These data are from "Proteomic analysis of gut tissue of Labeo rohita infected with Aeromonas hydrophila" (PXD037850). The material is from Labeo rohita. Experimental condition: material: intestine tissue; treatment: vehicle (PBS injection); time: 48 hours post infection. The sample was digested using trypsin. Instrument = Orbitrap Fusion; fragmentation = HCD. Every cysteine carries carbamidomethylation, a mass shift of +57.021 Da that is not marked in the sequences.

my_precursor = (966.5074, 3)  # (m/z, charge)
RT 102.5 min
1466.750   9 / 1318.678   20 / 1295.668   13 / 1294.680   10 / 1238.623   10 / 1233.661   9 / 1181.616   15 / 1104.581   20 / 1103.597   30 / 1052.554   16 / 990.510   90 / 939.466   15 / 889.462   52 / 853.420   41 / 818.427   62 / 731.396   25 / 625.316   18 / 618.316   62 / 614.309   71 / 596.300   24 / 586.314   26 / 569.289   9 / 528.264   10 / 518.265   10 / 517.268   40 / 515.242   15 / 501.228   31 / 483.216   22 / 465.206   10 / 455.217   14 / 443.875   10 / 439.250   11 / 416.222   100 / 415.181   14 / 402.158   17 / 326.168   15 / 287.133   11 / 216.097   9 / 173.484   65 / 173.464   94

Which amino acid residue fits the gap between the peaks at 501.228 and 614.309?
The gap amounts to 113.081; the matching residue is leucine or isoleucine (L/I) at residue mass 113.084.

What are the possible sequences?
VGSAADIPLDIGELDLSQLTASLTTPSGR, 99%

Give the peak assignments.
| m/z | ion |
|---|---|
| 416.222 | y4 |
| 990.510 | y10 |
| 614.309 | b7 |
| 618.316 | y6 |
| 818.427 | y8 |
| 889.462 | y9 |
| 517.268 | y5 |
| 501.228 | b6 |
| 1103.597 | y11 |
| 586.314 | a7 |
| 731.396 | y7 |
| 596.300 | b7-H2O |
| 483.216 | b6-H2O |
| 1318.678 | y13 |
| 625.316 | PLDIGE internal |
| 1052.554 | b11 |
| 326.168 | DIP internal |
| 939.466 | b10 |
| 415.181 | DIGE internal |
| 439.250 | DIPL internal |
| 287.133 | GSAA internal |
| 1238.623 | b13 |
| 1466.750 | b15 |
| 216.097 | SQ internal |